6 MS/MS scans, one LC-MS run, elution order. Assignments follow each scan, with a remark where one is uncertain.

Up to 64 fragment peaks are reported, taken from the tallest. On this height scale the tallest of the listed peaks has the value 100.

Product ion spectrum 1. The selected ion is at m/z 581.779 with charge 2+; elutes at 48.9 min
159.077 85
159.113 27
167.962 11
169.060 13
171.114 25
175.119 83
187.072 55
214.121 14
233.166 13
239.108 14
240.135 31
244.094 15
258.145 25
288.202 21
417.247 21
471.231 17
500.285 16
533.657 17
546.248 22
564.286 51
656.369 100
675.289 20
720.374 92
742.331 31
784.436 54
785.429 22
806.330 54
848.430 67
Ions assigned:
ion	m/z
y1+ +R	175.119
y2+ +L	288.202
y3+ +E	417.247
y4+ +M[Oxidation]	564.286
y6+ +GV	720.374
y7+ +Q	848.430
b2+ +DA	187.072
y4-CH4SO+	500.285
y7-CH4SO+	784.436
b2-H2O+	169.060
a2+	159.077
Ranked matches:
#1 DAQQGVM[Oxidation]ELR, 99%
Mods: oxidation on M7 | Formula: C46H79N15O18S | Theoretical neutral mass: 1161.5448 Da | Cleavages seen: 7 of 9 | Stretches of unproven order: D1-A2, G5-V6

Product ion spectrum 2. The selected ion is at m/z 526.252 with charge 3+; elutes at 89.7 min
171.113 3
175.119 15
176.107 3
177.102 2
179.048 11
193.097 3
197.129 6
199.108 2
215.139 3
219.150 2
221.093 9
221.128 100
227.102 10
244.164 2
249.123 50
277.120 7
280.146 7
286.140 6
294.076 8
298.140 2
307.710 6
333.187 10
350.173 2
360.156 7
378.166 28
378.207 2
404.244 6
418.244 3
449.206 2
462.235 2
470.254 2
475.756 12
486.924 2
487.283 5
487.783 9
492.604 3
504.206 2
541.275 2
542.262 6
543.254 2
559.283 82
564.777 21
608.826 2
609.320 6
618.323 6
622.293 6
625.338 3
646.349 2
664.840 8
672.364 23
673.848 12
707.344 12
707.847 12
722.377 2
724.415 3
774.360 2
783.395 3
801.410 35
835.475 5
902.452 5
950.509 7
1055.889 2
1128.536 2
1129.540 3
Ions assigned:
ion	m/z
y1+ +C[Carbamidomethyl]	179.048
y2+ +D	294.076
y4+ +PL	504.206
y6+ +RN	774.360
y7+ +K	902.452
y9+ +PE	1128.536
y9++	564.777
y10++ +D	622.293
y12++ +GI	707.344
b2+ +YG	221.093
b4+ +ID	449.206
a2+	193.097
y12++ iso1	707.847
y9+ iso1	1129.540
Ranked matches:
#1 YGIDPEKRNPLDC[Carbamidomethyl], 90%
Mods: carbamidomethylation on C13 | Formula: C67H105N19O23S | Theoretical neutral mass: 1575.7351 Da | Cleavages seen: 9 of 12 | Stretches of unproven order: P5-E6, R8-N9, P10-L11

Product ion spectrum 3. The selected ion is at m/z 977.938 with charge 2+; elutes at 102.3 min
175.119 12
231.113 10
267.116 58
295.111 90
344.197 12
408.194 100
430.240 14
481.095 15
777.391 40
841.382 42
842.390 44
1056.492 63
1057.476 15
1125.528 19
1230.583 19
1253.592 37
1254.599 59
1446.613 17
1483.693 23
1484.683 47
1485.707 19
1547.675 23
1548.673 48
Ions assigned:
ion	m/z
y1+ +R	175.119
y7+	841.382
y13+	1446.613
y14+ +T	1547.675
b2+ +M[Oxidation]F	295.111
b3+ +I	408.194
y7-CH4SO+	777.391
y10-CH4SO+	1125.528
y12-CH4SO+	1253.592
b2-CH4SO+	231.113
b3-CH4SO+	344.197
a2+	267.116
y7+ iso1	842.390
Ranked matches:
#1 M[Oxidation]FITEGAANYPSM[Oxidation]TAYR, 90%
Mods: oxidation on M1 and oxidation on M13 | Formula: C85H127N21O28S2 | Theoretical neutral mass: 1953.8601 Da | Cleavages seen: 5 of 16 | Stretches of unproven order: M1-F2, E5-Y10, P11-Y16

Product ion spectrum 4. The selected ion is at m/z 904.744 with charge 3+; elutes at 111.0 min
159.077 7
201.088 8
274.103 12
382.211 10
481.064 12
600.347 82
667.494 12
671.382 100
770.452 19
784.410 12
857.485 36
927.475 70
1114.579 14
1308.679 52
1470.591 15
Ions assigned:
ion	m/z
y6+	600.347
y7+ +A	671.382
y8+ +V	770.452
y9+ +S	857.485
y11+ +EQ	1114.579
int SA	159.077
int AE	201.088
Ranked matches:
#1 HGLSALDEDDEESAEEQSVAPLGSAR, 60%

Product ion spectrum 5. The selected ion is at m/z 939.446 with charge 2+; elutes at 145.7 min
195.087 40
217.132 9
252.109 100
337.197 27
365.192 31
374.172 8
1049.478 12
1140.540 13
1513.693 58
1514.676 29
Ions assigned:
ion	m/z
y10+	1140.540
y13+ +PFE	1513.693
b2+ +GH	195.087
b3+ +G	252.109
b4+ +I	365.192
a4+	337.197
int PFE	374.172
Ranked matches:
#1 GHGIPFEGNYSGWLESK, 90%
Mods: none | Formula: C86H120N22O26 | Theoretical neutral mass: 1876.8744 Da | Cleavages seen: 4 of 16 | Stretches of unproven order: G1-H2, P5-E7, G8-K17

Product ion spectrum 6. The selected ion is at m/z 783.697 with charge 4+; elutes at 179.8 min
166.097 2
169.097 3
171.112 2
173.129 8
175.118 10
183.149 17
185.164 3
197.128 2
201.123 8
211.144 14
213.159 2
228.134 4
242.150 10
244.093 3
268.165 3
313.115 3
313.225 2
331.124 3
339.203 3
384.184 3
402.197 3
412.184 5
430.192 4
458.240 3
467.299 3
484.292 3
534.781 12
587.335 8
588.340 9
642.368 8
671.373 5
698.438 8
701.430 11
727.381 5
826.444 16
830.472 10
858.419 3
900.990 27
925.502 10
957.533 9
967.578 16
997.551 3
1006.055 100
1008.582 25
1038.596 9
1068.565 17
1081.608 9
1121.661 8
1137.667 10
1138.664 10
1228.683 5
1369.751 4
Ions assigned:
ion	m/z
y1+ +R	175.118
y5+	588.340
y6+ +I	701.430
y7+ +E	830.472
y13+	1369.751
y16++ +FQR	900.990
y17++ +I	957.533
y18++ +P	1006.055
b2+ +SL	201.123
b10+	1008.582
b11+ +I	1121.661
y4-NH3+	484.292
a2+	173.129
int PA	169.097
int AV	171.112
int IP-CO	183.149
int LV-CO	185.164
int IP	211.144
int LV	213.159
int LN	228.134
int AVA	242.150
int PAV	268.165
int PAVA	339.203
int PIFQR	642.368
Ranked matches:
#1 SLLNNKPAVAIPIFQRPGSNAIEISNLVR, 90%
Mods: none | Formula: C140H235N41O40 | Theoretical neutral mass: 3130.7615 Da | Cleavages seen: 10 of 28 | Stretches of unproven order: S1-L2, L3-A10, F14-R16, P17-I22, S25-V28

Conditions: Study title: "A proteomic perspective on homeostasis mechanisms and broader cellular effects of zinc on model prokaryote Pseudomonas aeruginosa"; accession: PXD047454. The sample is from Pseudomonas aeruginosa PAO1. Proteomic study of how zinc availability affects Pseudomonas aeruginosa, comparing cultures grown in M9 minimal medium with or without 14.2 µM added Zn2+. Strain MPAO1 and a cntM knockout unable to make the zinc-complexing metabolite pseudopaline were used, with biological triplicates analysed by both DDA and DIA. Protease used: trypsin. The instrument in this experiment was Q Exactive.